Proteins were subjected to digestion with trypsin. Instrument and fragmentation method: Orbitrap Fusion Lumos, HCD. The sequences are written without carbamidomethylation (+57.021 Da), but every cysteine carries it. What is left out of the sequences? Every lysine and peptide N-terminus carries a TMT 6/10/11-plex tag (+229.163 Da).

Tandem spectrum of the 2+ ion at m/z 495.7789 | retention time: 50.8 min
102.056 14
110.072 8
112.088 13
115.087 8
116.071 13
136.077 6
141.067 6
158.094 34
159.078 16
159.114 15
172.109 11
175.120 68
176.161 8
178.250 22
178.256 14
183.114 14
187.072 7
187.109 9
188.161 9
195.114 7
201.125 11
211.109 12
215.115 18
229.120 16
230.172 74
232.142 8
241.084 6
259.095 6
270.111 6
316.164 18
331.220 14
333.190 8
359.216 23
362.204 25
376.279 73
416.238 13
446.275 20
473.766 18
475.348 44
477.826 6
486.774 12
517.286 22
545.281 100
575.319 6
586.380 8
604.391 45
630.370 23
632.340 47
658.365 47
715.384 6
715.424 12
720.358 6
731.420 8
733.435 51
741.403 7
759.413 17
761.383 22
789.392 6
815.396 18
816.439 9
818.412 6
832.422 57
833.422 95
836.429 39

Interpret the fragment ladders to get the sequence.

The precursor sits at m/z 495.7789 with charge 2+, so the neutral mass is 989.543 Da.

y series read C-terminus first; origin at water plus a proton (19.018):
y1 175.120: +156.102 = R
y2 232.142: +57.022 = G
y3 333.190: +101.048 = T
y4 446.275: +113.085 = L/I
y5 575.319: +129.044 = E
y6 632.340: +57.021 = G
MH+ minus the last y ion: 358.21 = E with the terminal +229.16

Beginning at a proton (1.007), read the b ions from the N-terminus:
b1 359.216: +358.209 = E with the terminal +229.16
b2 416.238: +57.022 = G
b3 545.281: +129.043 = E
b4 658.365: +113.084 = L/I
b5 759.413: +101.048 = T
b6 816.439: +57.026 = G
Delta (MH+ - H2O - last b): 156.10 = R

The matched sequence, EGELTGR, has a theoretical mass of 989.534 Da. Note that the steps do not separate L from I.

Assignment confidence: firm
Peak annotations: {"y1": 175.120, "y2": 232.142, "y3": 333.190, "y4": 446.275, "y5": 575.319, "y6": 632.340, "b1": 359.216, "b2": 416.238, "b3": 545.281, "b4": 658.365, "b5": 759.413, "b6": 816.439, "y1-NH3": 158.094, "y2-NH3": 215.115, "y3-NH3": 316.164, "b5-H2O": 741.403, "a1": 331.220, "a3": 517.286, "a4": 630.370, "a5": 731.420, "precursor-H2O++": 486.774, "imm. E": 102.056, "imm. R-NH3": 112.088, "intact tag": 230.172}